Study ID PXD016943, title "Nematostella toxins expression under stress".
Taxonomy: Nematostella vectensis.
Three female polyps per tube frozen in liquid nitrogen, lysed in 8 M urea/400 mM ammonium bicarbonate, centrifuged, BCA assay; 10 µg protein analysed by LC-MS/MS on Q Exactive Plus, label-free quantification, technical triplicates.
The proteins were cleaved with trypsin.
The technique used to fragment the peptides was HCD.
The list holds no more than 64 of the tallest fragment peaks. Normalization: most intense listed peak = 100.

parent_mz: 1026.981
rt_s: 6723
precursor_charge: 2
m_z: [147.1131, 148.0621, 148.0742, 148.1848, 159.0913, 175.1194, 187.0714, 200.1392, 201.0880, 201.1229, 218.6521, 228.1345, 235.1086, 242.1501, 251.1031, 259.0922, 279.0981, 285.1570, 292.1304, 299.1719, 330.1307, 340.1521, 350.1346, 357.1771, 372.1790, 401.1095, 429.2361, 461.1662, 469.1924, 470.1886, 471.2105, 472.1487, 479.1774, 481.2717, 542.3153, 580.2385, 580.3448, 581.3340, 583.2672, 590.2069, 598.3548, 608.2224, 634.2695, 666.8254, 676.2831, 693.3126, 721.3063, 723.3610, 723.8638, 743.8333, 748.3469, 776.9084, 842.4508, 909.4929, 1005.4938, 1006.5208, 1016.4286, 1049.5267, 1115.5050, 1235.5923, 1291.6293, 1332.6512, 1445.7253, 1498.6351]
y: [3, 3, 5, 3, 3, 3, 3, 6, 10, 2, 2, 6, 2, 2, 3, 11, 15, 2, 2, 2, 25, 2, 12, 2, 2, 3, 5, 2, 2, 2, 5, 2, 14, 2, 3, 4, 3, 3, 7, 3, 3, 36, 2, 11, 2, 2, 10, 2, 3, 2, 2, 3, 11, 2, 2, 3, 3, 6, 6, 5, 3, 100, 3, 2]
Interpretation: DYAEEIPGESSNMLAEVAK (90%)
Monoisotopic mass: 2051.9358 Da
Bond coverage: 8 of 18
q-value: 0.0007
Precursor neutral mass: 2051.947 Da
What each peak is: 147.1131 y1; 1049.5267 y10; 1235.5923 y12; 1332.6512 y13; 666.8254 y13^2; 1445.7253 y14; 723.3610 y14^2; 279.0981 b2; 350.1346 b3; 479.1774 b4; 608.2224 b5; 721.3063 b6; 200.1392 y2-18; 201.1229 y2-17; 429.2361 y4-17; 461.1662 b4-18; 590.2069 b5-18; 251.1031 a2; 693.3126 a6; 187.0714 int(GE); 201.0880 int(AE); 235.1086 int(YA); 259.0922 int(EE); 330.1307 int(AEE); 372.1790 int(EEI); 723.8638 y14^2 isotope